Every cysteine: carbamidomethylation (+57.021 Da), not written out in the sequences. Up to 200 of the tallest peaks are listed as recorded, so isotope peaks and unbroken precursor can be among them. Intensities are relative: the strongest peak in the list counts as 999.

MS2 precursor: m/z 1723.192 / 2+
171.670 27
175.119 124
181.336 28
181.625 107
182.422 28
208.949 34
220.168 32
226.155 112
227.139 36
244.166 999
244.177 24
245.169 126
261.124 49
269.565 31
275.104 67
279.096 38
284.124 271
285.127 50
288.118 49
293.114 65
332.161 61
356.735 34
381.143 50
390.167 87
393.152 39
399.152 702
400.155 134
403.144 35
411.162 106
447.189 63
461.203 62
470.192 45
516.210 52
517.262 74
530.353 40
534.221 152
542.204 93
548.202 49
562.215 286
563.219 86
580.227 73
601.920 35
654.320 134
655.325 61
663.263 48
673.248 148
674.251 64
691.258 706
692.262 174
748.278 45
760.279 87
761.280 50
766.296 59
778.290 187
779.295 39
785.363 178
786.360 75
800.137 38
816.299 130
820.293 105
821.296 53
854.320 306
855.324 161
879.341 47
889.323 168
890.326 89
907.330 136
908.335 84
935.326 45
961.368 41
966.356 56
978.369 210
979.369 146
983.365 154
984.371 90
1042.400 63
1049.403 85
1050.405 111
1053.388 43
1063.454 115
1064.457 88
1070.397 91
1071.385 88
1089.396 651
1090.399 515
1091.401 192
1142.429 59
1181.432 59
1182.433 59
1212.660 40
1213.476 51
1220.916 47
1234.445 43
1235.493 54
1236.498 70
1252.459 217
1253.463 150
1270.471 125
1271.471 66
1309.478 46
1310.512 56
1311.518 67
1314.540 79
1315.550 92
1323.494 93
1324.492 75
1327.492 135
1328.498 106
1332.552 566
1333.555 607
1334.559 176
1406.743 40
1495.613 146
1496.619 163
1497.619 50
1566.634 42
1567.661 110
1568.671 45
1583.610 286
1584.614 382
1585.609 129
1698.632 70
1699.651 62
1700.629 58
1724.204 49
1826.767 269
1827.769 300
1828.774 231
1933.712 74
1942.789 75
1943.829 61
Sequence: [Acetyl]-SYPADDYESEAAYDPYAYPGDYDMHTGDPK
Reliability: 99%
Modified residues: acetylation on the N-terminus
Calculated monoisotopic mass: 3444.3565 Da
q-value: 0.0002
Taxon: Cricetulus griseus
Residues the ladder does not order: S1-Y2, E10-A11, A12-D14, P15-A17, G20-D21, Y22-D23, T26-D28, P29-K30
Fragment ions:
y2-H2O	226.16
y2-NH3	227.14
y2	244.17
y2 isotope	245.17
b2-H2O	275.10
internal PAD	284.12
internal PAD isotope	285.13
internal SEA	288.12
b2	293.11
internal YPA	332.16
b3	390.17
internal PADD	399.15
internal PADD isotope	400.16
internal HTGD	411.16
internal YPAD	447.19
b4	461.20
y5	517.26
internal PGDYD	548.20
internal PADDY	562.22
internal PADDY isotope	563.22
y6	654.32
y6 isotope	655.33
a6	663.26
b6-H2O	673.25
b6-H2O isotope	674.25
b6	691.26
b6 isotope	692.26
y7	785.36
y7 isotope	786.36
b7	854.32
b7 isotope	855.32
b8	983.37
b8 isotope	984.37
a9	1042.40
y9	1063.45
y9 isotope	1064.46
b9	1070.40
b10-H2O	1181.43
b10-H2O isotope	1182.43
y11	1235.49
y11 isotope	1236.50
b11-H2O	1252.46
b11-H2O isotope	1253.46
b11	1270.47
b11 isotope	1271.47
y12-H2O	1314.54
y12-H2O isotope	1315.55
b12-H2O	1323.49
b12-H2O isotope	1324.49
y12	1332.55
y12 isotope	1333.56
y12 2nd isotope	1334.56
y13	1495.61
y13 isotope	1496.62
y13 2nd isotope	1497.62
b15-H2O	1698.63
y16	1826.77
y16 isotope	1827.77
y16 2nd isotope	1828.77

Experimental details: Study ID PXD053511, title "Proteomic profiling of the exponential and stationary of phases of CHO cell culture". This sample is of Cricetulus griseus origin. Sample details: strain: CHO-K1GS (non-antibody producing); material: cell pellet; medium: CD FortiCHO with 4 mM L-glutamine; treatment: cycloheximide before harvest; dose: 100 µg/ml for 5 min; time: 96 h (exponential phase). Proteolysis: trypsin. Recorded with HCD fragmentation (instrument: Orbitrap Eclipse).